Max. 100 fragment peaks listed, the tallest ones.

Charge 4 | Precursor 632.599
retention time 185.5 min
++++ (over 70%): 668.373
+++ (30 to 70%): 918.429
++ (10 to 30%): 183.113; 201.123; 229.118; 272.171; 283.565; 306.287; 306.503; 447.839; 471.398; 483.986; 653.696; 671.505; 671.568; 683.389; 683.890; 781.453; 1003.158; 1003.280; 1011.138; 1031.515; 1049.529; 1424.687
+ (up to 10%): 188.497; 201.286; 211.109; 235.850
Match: EVEVLHDNLLDLLDKLPGLEPR
P(correct): 90%
Calculated mass: 2526.3694 Da
Matched intensity: 60%
Bond coverage: 6 of 21
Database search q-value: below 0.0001
From protein: RecBCD enzyme subunit RecC (recC, Q8KDI2)
Location: 342-363
Taxon: Chlorobaculum tepidum
Annotation: 272.171 = y2+, 668.373 = y6+, 781.453 = y7+, 683.389 = y12++, 229.118 = b2+, 1049.529 = b9+, 211.109 = b2-H2O+, 918.429 = b8-H2O+, 1031.515 = b9-H2O+, 201.123 = a2+, 683.890 = y12++ 13C

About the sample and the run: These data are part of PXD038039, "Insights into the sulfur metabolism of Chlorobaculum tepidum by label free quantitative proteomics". Organism: Chlorobaculum tepidum TLS. Label-free proteomics of the green sulfur bacterium Chlorobaculum tepidum at different metabolic states: sulfur production (10 h), start (20 h) and end (40 h) of sulfur consumption after incubation. Whole cell lysates and purified extracellular sulfur globules were analysed. Recorded for this sample: material: whole cell lysate; time: 40 hours post incubation. enzyme=trypsin. The experiment used HCD for fragmentation.